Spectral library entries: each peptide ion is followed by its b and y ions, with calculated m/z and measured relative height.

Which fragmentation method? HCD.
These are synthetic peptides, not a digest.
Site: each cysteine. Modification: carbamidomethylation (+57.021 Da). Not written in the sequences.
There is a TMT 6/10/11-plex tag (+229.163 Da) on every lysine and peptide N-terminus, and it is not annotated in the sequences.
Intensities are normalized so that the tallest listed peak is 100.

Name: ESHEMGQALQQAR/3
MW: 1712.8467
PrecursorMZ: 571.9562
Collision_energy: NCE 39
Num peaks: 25
175.119 27 y(1)+
246.156 9 y(2)+
292.156 77 b(3)++
356.677 100 b(4)++
359.213 19 b(1)+
374.215 13 y(3)+
422.197 16 b(5)++
446.245 42 b(2)+
450.708 23 b(6)++
502.273 28 y(4)+
514.737 21 b(7)++
550.256 11 b(8)++
583.304 53 b(3)+
606.798 1 b(9)++
615.357 32 y(5)+
686.394 44 y(6)+
712.346 22 b(4)+
814.453 12 y(7)+
843.387 3 b(5)+
871.474 46 y(8)+
900.408 6 b(6)+
1002.515 18 y(9)+
1028.467 2 b(7)+
1099.504 1 b(8)+
1131.557 5 y(10)+

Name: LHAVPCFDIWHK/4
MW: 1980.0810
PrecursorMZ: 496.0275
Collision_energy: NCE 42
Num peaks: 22
240.660 96 b(2)++
257.171 29 y(2)++
276.179 22 b(3)++
325.713 2 b(4)++
343.254 65 b(1)+
350.211 5 y(3)++
376.276 83 y(1)+
406.753 2 y(4)++
444.564 2 y(8)+++
454.255 1 b(6)++
464.266 2 y(5)++
480.313 100 b(2)+
513.335 80 y(2)+
537.800 4 y(6)++
551.350 51 b(3)+
617.816 7 y(7)++
650.419 12 b(4)+
666.342 3 y(8)++
699.414 29 y(3)+
812.498 5 y(4)+
927.525 6 y(5)+
1074.593 3 y(6)+

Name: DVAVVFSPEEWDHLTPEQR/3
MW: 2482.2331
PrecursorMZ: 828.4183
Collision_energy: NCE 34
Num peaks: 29
175.119 19 y(1)+
303.178 47 y(2)+
345.197 12 b(1)+
440.735 32 y(7)++
444.266 13 b(2)+
498.249 8 y(8)++
515.303 38 b(3)+
529.273 71 y(4)+
591.289 15 y(9)++
614.371 89 b(4)+
630.321 74 y(5)+
655.810 13 y(10)++
713.440 100 b(5)+
743.405 47 y(6)+
768.857 34 y(12)++
812.374 11 y(13)++
860.508 49 b(6)+
870.925 36 b(13)++
880.464 50 y(7)+
927.467 17 b(14)++
947.540 53 b(7)+
977.991 18 b(15)++
995.490 27 y(8)+
1181.570 19 y(9)+
1302.678 14 b(10)+
1310.612 10 y(10)+
1536.708 15 y(12)+
1603.784 8 b(12)+
1623.740 9 y(13)+

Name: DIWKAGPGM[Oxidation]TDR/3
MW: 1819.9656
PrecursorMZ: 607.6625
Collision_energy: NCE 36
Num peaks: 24
175.119 100 y(1)+
290.146 20 y(2)+
345.197 46 b(1)+
375.166 2 y(7)++
391.194 9 y(3)+
458.281 22 b(2)+
501.313 38 b(4)++
536.831 28 b(5)++
565.342 43 b(6)++
589.313 3 y(9)++
595.250 1 y(5)+
613.869 2 b(7)++
642.379 29 b(8)++
644.361 12 b(3)+
682.353 3 y(10)++
692.303 2 y(6)+
715.897 4 b(9)++
738.895 7 y(11)++
749.325 5 y(7)+
820.362 4 y(8)+
823.934 13 b(11)++
1001.618 2 b(4)+
1072.656 1 b(5)+
1129.677 2 b(6)+

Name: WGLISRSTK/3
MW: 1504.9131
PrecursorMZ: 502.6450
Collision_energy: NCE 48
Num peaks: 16
360.732 3 y(4)++
376.276 42 y(1)+
404.248 7 y(5)++
416.250 24 b(1)+
471.790 4 b(6)++
473.271 100 b(2)+
477.323 25 y(2)+
517.332 3 y(7)++
545.843 6 y(8)++
564.355 37 y(3)+
565.830 1 b(8)++
586.355 71 b(3)+
699.439 12 b(4)+
786.471 4 b(5)+
807.489 1 y(5)+
1090.678 3 y(8)+